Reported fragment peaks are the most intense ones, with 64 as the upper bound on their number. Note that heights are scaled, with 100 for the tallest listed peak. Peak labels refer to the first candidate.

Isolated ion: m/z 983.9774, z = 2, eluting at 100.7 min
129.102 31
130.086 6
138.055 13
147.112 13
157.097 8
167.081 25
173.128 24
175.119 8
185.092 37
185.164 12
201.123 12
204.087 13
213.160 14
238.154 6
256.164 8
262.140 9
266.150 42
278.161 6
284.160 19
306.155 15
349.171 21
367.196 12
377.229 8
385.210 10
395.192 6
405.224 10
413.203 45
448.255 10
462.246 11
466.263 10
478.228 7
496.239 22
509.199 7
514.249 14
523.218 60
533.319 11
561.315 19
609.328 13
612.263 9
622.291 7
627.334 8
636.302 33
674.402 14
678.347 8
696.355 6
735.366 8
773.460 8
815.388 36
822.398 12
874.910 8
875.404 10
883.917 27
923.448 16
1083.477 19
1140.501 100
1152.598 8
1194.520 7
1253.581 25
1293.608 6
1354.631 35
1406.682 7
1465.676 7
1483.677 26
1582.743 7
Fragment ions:
129.102: y1-H2O+
130.086: y1-NH3+
147.112: y1+
157.097: int(PS-CO)
167.081: int(PS-H2O)
173.128: a2+
185.092: int(PS)
185.164: int(VI-CO)
201.123: b2+
213.160: int(VI)
262.140: y2+
266.150: int(PSV-H2O)
284.160: int(PSV)
349.171: y3+
367.196: b4-H2O+
385.210: b4+
413.203: int(PSVE)
466.263: b5-H2O+
514.249: int(PSVET)
523.218: y4+
627.334: int(PSVETL)
636.302: y5+
696.355: b7-H2O+
735.366: y6+
822.398: y7+
874.910: y16-H2O++
875.404: y16-NH3++
883.917: y16++
923.448: y8+
1083.477: y9+
1140.501: y10+
1253.581: y11+
1354.631: y12+
1465.676: y13-H2O+
1483.677: y13+
1582.743: y14+
Best candidate: SLPSVETLGC(+57.02)TSVIC(+71.04)SDK
Confidence: 0.90
PTMs: carbamidomethylation on C10 and propionamide on C15
Formula: C81H139N21O31S2
Calculated monoisotopic mass: 1965.9387 Da
Matched intensity: 72%
Cleavages seen: 15 of 17
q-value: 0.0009
Neutral mass: 1965.940 Da
Residues whose order the peaks leave open: S1-L2, P3-S4

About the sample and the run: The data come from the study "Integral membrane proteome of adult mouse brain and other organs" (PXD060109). Sample origin: Mus musculus. Proteolysis: trypsin.